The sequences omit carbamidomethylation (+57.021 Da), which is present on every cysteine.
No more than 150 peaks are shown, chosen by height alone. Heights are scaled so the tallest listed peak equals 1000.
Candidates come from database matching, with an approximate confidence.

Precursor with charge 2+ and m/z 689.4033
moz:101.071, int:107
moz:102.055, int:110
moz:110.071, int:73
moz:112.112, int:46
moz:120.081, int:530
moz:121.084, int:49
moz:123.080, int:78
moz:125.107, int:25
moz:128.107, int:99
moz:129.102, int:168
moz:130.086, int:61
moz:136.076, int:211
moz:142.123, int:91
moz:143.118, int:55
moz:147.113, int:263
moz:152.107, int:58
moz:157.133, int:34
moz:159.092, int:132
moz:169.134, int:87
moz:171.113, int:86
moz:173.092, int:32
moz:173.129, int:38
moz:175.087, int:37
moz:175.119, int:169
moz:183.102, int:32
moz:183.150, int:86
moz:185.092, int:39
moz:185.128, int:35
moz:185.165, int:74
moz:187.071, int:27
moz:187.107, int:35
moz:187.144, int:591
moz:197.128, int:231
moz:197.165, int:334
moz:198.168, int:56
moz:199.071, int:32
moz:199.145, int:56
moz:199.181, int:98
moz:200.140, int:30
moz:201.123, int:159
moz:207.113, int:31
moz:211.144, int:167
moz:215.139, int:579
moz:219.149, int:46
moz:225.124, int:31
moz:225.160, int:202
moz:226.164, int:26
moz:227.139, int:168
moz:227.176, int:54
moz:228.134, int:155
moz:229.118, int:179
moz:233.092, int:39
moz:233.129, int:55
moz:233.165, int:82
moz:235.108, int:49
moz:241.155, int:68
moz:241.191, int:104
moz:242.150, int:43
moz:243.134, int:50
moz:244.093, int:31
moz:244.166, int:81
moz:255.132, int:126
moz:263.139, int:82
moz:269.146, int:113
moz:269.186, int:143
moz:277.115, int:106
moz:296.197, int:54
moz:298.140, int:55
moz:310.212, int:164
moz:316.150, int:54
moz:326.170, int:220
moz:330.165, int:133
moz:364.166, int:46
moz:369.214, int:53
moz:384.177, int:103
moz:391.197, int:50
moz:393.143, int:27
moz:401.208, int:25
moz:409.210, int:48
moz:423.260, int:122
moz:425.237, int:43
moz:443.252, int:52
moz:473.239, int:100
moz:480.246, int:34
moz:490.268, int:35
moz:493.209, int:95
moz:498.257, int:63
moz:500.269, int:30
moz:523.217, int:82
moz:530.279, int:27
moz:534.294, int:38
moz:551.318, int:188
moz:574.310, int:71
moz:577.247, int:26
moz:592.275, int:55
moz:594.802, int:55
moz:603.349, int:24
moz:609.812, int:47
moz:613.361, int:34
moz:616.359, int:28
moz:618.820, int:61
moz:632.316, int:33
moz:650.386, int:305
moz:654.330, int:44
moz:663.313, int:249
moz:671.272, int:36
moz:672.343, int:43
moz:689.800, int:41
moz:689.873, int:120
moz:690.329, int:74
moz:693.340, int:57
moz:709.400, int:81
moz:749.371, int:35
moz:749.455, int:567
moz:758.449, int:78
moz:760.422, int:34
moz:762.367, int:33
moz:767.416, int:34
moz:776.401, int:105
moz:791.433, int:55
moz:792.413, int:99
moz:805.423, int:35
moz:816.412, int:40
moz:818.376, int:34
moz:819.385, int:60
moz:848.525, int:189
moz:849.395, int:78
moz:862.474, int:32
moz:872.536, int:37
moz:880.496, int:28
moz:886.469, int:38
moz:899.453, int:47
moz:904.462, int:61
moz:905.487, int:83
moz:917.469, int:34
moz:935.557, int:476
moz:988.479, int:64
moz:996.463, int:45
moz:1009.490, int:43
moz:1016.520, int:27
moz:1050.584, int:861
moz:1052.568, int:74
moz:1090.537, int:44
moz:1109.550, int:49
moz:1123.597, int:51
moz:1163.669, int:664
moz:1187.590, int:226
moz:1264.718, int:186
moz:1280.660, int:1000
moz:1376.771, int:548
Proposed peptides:
- LTLDSVVVQYLK, 0.99
Modifications: none; Formula: C64H108N14O19; Intensity explained: 38%; Bond coverage: 10 of 11; Neutral mass: 1376.792 Da; Order taken from the database: Y10-L11
Peak identities: imm(Q) = 101.071 | y1-18 = 129.102 | y1-17 = 130.086 | imm(Y) = 136.076 | y1 = 147.113 | a2 = 187.144 | b2-18 = 197.128 | b2 = 215.139 | LDS-18 internal = 298.140 | b3-18 = 310.212 | LDS internal = 316.150 | TLD internal = 330.165 | VQY internal = 391.197 | y3 = 423.260 | b4-18 = 425.237 | b4 = 443.252 | VVQY internal = 490.268 | b5 = 530.279 | y4-17 = 534.294 | y4 = 551.318 | y5 = 650.386 | y6 = 749.455 | y7 = 848.525 | y8 = 935.557 | y9 = 1050.584 | y10 = 1163.669 | y11 = 1264.718

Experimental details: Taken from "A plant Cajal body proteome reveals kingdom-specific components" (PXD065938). Biological source: Nicotiana benthamiana. Experimental condition: material: leaf nuclear fractions and isolated Cajal bodies; extract: fluorescence-activated sorted nuclei and particles, crosslink reversed; method: label-free, Orbitrap Exploris 480, top20 HCD; pooled peak list. The digestion used trypsin. Fragments with a clear isotope pattern were recalculated as singly charged ions.